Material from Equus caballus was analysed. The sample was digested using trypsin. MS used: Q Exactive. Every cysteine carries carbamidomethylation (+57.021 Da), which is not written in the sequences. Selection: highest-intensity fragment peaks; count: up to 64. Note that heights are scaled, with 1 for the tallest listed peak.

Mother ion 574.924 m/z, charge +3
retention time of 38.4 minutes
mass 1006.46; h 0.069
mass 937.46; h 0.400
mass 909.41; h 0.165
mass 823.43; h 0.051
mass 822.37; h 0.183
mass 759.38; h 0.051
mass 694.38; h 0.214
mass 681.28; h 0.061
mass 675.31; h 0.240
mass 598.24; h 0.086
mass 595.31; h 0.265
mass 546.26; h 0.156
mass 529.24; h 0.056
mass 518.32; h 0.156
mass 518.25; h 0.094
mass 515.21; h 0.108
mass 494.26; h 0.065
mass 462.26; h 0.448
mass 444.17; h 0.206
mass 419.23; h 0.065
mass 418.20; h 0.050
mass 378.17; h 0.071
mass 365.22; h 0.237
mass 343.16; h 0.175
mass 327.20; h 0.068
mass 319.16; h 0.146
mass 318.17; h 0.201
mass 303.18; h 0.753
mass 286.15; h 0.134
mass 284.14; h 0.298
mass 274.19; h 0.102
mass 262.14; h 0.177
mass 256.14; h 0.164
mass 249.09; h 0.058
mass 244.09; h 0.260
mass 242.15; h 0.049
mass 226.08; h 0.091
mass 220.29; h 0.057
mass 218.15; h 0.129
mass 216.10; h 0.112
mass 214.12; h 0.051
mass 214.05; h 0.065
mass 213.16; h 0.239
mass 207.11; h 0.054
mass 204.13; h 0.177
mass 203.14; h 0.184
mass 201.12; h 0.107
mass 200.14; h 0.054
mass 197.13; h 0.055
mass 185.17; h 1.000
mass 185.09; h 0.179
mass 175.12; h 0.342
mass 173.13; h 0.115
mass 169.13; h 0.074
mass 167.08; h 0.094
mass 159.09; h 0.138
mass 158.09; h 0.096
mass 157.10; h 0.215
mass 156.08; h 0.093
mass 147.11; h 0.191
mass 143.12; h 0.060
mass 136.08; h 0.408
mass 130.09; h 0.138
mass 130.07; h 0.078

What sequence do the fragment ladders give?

The precursor has m/z 574.924 and charge 3+, which gives a neutral mass of 1721.750 Da.

From a start of water plus a proton (19.018), the y ions read from the C-terminal end:
y1 175.12: +156.10 = R
y2 303.18: +128.06 = Q
y3 418.20: +115.02 = D
y4 546.26: +128.06 = Q
y5 675.31: +129.05 = E
y6 822.37: +147.06 = F
y7 909.41: +87.04 = S
y8 1006.46: +97.05 = P
The whole peptide (MH+) lies 716.30 above the last y ion, matching a stretch of undetermined residues

The b series is read from the N-terminus and starts from a proton (1.007):
b2 284.14: +283.13 = a gap (could be P + W, in either order)
b3 444.17: +160.03 = C(+57.02)
b4 515.21: +71.04 = A

Across the two ladders, b 515.21 to the complement of y 1006.46: 202.09 = a gap (could be A + M, or T + T, in either order)

The steps fix (283.13 Da)CA(202.09 Da)PSFEQDQR, where a mass stands for residues that they leave open.

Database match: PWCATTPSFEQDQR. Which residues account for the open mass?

The gap of 283.13 is PW, calculated 283.132.
The gap of 202.09 is TT, calculated 202.095.
Its calculated mass is 1721.747 Da, and the precursor gives 1721.750.

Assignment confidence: almost certain
Peaks accounted for: 158.09 -> y1-NH3+ | 159.09 -> immonium W | 175.12 -> y1+ | 256.14 -> a2+ | 284.14 -> b2+ | 286.15 -> y2-NH3+ | 303.18 -> y2+ | 418.20 -> y3+ | 444.17 -> b3+ | 515.21 -> b4+ | 529.24 -> y4-NH3+ | 546.26 -> y4+ | 598.24 -> b5-H2O+ | 675.31 -> y5+ | 822.37 -> y6+ | 909.41 -> y7+ | 1006.46 -> y8+